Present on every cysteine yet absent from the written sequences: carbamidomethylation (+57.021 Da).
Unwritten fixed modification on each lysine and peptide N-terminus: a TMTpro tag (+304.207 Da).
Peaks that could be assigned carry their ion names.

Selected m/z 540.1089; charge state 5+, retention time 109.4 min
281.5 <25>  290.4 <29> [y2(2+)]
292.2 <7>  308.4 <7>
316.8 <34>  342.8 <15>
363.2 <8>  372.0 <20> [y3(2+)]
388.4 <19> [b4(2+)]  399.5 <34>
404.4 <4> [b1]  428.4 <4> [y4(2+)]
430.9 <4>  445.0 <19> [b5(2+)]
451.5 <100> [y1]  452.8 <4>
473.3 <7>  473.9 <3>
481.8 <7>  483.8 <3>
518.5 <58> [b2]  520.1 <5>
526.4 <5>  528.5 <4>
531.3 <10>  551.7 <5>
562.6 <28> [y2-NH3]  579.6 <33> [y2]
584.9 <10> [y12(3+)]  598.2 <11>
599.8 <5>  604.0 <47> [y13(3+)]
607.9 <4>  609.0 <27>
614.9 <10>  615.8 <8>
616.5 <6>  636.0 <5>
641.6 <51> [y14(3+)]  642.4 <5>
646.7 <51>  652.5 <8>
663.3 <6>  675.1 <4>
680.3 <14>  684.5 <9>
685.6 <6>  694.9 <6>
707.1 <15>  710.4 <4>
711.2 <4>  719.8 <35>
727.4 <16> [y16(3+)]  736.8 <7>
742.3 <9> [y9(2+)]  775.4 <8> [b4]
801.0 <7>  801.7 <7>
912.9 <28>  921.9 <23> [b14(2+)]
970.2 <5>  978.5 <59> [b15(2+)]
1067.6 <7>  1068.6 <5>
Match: VNPCIGGVILFHETLYQK
Reliability: 99%
Chemical formula: C112[13C]14H200N26[15N]4O32S
Matched intensity: 52%
Bond coverage: 10 of 17
Residues whose order the peaks leave open: P3-C4, G7-I9, L10-T14

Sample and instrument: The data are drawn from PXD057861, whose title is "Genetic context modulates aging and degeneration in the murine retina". Sample organism: Mus musculus. Conditions of this sample: material: retina; mixed conditions: nine mouse strains at 4, 12 and 18 months, both sexes, plus pooled carrier channel. Proteins were proteolysed with trypsin. Instrument: Orbitrap Eclipse (fragmentation by CID). The fragment scans are low resolution (about ±0.5 m/z).